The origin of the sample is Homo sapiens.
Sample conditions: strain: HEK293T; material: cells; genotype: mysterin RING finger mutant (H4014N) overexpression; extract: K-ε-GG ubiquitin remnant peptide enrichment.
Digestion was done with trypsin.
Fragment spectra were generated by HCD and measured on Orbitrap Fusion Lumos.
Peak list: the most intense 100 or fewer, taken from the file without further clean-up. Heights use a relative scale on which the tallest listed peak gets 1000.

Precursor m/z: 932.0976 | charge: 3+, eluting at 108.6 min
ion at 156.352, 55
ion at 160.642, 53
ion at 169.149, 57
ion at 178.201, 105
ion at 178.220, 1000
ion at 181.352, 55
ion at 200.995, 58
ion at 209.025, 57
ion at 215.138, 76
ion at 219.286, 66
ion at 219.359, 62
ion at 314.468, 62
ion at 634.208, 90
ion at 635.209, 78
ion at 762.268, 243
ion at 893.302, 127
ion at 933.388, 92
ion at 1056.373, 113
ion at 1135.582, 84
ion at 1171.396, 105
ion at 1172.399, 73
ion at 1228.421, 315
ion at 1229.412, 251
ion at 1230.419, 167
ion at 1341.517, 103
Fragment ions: 215.138 a2; 634.208 y5; 762.268 y7; 893.302 y8; 1056.373 y9; 1171.396 y10; 1172.399 y10 isotope; 1228.421 y11; 1341.517 y12
Sequence: ELAQQIQK(gg)VVMALGDYMGASC(cam)HAC(cam)
Certainty: highly likely
PTMs: a diglycine remnant of ubiquitin on K8, carbamidomethylation on C21 and carbamidomethylation on C24
Theoretical neutral mass: 2793.2707 Da
Precursor error: +0.1 ppm
Explained intensity: 35%
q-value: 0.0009
Source protein: Eukaryotic initiation factor 4A-I (EIF4A1, P60842)
Taxon: Homo sapiens